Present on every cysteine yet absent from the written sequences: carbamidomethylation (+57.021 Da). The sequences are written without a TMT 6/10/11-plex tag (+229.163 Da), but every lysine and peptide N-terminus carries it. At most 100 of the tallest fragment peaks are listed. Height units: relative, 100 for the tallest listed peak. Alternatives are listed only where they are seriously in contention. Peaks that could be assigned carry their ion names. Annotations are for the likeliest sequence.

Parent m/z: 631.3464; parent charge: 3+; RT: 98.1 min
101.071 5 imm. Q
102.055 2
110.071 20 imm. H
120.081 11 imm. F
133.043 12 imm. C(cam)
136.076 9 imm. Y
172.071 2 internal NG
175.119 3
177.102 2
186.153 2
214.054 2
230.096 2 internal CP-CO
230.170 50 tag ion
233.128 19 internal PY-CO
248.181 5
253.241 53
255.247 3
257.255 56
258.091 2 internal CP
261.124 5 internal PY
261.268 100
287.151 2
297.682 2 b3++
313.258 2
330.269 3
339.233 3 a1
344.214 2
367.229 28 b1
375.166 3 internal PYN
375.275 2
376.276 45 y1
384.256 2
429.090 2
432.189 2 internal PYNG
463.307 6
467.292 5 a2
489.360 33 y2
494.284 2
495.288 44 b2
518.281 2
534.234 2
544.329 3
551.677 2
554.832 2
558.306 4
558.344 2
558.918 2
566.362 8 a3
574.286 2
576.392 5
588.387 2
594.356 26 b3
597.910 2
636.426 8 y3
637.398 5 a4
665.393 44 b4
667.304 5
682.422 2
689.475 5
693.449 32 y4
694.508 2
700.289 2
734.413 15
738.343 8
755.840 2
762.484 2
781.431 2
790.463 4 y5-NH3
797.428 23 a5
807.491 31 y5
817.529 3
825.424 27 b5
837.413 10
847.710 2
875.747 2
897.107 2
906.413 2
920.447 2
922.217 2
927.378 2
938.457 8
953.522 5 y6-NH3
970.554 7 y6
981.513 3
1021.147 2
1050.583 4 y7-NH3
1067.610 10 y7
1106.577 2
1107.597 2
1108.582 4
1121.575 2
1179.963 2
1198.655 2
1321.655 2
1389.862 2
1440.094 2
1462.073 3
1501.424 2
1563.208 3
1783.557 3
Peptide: HQVACPYNGFLK (0.99)
Modifications: only the fixed ones | Formula: C81[13C]8H136N20[15N]2O21S | Precursor error: -0.3 ppm | Bonds covered: 11 of 11 | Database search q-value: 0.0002 | Neutral mass: 1891.017 Da | Residues the ladder does not order: none

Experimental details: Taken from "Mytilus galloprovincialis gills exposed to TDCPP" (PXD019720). Derived from Mytilus galloprovincialis. Experimental condition: run type: fraction series; material: gills; mixed conditions: control, solvent control (acetone) and TDCPP 10 µg/L at 7 and 28 days; extract: high pH reversed-phase peptide fraction; fraction: fraction 7. Proteins were cut into peptides with trypsin. These spectra were measured on LTQ Orbitrap Elite.